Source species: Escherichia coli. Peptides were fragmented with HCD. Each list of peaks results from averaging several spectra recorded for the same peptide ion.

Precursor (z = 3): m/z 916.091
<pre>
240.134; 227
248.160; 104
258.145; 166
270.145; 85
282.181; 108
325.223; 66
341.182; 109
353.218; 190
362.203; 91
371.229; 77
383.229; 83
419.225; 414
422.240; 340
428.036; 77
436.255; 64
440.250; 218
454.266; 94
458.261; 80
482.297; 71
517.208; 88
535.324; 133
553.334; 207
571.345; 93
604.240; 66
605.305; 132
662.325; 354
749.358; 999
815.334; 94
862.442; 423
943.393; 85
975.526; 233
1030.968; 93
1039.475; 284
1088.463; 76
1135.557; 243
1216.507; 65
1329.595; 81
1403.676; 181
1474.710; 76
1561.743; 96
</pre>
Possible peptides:
- VASISLPTSC[+57.0215]ASAGT[+79.9663]QC[+57.0215]LISGWGNTK - likely
- VASISLPTSC[+57.0215]AS[+79.9663]AGTQC[+57.0215]LISGWGNTK - unlikely
Too few site-determining ions to place the modification firmly.
Matched peaks under the best match:
749.358 → y7
862.442 → y8
419.225 → y4
662.325 → y6
1039.475 → y20-98^2
1135.557 → y10
975.526 → y9
240.134 → b3-18
440.250 → b5-18
553.334 → b6-18
353.218 → b4-18
1403.676 → y13-98
258.145 → b3
605.305 → y5
248.160 → y2
1561.743 → y15-98
571.345 → b6
362.203 → y3
517.208 → int. PTSC[+57.0215]A
458.261 → b5
371.229 → b4
1088.463 → y20^2
1474.710 → y14-98
604.240 → int. PTSC[+57.0215]AS